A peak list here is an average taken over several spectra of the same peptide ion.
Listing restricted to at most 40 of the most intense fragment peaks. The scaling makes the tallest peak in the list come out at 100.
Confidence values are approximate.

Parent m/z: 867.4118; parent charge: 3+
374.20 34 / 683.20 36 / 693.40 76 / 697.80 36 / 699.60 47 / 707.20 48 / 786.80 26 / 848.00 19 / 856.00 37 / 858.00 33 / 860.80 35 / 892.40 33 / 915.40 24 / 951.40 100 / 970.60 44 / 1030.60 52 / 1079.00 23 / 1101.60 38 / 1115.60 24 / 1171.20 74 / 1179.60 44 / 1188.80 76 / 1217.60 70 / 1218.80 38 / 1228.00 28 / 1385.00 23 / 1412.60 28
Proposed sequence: DGASDSETKPEVPVSADDTPEVLNK - 90%
Monoisotopic mass: 2599.2137 Da; Bond coverage: 9 of 24
Annotated peaks: 374.20 -> y3; 699.60 -> y6; 707.20 -> b14²⁺; 786.80 -> y22³⁺; 915.40 -> y8; 951.40 -> b19²⁺; 1030.60 -> y9; 1101.60 -> y10; 1188.80 -> y11; 1228.00 -> b24²⁺; 1385.00 -> y13; 1412.60 -> b14

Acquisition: The sample was taken from Danio rerio. Fragmentation used: CID. Low-resolution MS/MS; allow 0.5 m/z on fragment masses.